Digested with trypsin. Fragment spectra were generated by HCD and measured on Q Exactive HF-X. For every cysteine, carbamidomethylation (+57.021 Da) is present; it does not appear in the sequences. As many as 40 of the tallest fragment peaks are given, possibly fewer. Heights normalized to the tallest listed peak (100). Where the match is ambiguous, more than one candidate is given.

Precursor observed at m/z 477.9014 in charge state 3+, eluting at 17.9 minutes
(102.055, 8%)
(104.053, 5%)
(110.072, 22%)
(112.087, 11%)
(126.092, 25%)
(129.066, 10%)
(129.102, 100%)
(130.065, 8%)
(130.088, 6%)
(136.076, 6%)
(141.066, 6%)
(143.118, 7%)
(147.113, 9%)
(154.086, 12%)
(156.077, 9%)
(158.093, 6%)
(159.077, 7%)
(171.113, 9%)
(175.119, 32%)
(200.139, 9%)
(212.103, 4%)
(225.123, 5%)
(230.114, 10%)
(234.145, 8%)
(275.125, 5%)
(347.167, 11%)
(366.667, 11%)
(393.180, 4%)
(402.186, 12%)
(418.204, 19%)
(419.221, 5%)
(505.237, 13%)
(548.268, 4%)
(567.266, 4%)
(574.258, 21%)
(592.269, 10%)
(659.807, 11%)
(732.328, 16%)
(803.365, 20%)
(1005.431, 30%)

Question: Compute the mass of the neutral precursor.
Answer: 1430.682 Da, which is the difference m/z − 1.00728 multiplied by 3.

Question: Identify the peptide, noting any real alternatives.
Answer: LGGAKPNMDENASK
How sure: 0.99

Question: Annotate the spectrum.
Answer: y1 (147.113) | y2 (234.145) | y4 (419.221) | y5 (548.268) | y9 (1005.431) | y10(2+) (567.266) | y13(2+) (659.807) | b2 (171.113) | y1-H2O (129.102) | y1-NH3 (130.088) | a2 (143.118) | a3 (200.139) | imm E (102.055) | imm M (104.053)

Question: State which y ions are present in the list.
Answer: y1, y2, y4, y5, y9, y10 and y13.

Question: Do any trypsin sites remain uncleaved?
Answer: Zero.

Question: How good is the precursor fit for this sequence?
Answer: Referenced to the computed m/z of 477.9014, the error is 0.0 ppm.

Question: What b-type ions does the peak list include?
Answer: b2.